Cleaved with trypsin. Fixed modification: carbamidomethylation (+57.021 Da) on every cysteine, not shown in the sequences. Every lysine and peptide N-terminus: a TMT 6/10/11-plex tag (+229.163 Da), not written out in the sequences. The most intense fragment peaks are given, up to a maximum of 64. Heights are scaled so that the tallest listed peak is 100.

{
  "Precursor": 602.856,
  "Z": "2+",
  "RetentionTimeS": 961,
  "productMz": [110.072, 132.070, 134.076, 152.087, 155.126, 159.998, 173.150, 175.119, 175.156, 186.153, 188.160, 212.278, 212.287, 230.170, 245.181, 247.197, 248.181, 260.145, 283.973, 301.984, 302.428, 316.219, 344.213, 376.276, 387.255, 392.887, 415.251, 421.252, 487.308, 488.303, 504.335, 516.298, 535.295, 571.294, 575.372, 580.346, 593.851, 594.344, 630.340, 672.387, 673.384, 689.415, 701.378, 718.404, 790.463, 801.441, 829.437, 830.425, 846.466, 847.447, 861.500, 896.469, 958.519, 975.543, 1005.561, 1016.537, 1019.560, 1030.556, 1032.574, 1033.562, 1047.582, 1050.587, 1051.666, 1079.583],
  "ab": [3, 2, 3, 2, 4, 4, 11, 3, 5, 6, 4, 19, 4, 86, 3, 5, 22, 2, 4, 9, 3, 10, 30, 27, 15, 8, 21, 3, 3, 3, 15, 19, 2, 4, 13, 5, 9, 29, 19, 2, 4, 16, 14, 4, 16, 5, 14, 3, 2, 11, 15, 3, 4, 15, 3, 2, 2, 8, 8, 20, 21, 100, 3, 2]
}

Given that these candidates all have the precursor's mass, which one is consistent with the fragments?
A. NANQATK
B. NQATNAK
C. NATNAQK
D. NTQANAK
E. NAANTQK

C: NATNAQK. Count the b and y ions that match: 6 for A, 4 for B, 12 for C, 4 for D and 8 for E.

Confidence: very strong
Annotated peaks: y1 = 376.276, y2 = 504.335, y3 = 575.372, y4 = 689.415, y5 = 790.463, y6 = 861.500, b1 = 344.213, b2 = 415.251, b3 = 516.298, b4 = 630.340, b5 = 701.378, b6 = 829.437, y2-NH3 = 487.308, y4-NH3 = 672.387, a1 = 316.219, a2 = 387.255, a3 = 488.303, a5 = 673.384, a6 = 801.441, prec-H2O++ = 593.851, prec-NH3++ = 594.344, cleaved tag = 230.170